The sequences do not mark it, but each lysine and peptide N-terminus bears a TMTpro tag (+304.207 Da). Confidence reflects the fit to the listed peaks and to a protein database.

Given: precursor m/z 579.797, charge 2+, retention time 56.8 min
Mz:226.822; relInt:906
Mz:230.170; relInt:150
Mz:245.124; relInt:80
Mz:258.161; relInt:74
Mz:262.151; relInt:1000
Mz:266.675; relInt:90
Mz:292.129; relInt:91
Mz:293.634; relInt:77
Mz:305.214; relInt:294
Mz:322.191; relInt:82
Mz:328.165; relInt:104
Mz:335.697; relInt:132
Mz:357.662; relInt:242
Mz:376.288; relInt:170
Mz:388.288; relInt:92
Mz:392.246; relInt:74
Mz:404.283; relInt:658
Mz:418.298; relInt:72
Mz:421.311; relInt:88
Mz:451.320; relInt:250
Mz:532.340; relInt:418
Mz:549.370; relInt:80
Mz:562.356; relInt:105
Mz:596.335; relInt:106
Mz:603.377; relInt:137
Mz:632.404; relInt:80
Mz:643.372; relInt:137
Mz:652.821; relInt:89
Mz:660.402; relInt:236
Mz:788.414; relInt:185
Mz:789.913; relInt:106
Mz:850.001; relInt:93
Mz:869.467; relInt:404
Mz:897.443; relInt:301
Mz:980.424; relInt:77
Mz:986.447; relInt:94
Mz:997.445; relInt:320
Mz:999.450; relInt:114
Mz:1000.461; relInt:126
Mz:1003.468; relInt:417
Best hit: SFGWDSR
Probability correct: 80%
Observed mass: 1157.579 Da
Labelled peaks: 262.151 is y2+; 392.246 is b1+; 596.335 is b3+; 897.443 is b5+; 245.124 is y2-NH3+; 305.214 is intact tag

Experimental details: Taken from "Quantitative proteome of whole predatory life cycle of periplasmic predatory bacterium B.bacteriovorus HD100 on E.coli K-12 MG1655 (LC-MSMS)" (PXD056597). The sample was prepared from Bdellovibrio bacteriovorus HD100. The sample: strain: HD100 and K-12 MG1655; material: cell pellet; genotype: wild type; medium: Ca/HEPES buffer. Digested with trypsin. The data come from Orbitrap Fusion Lumos.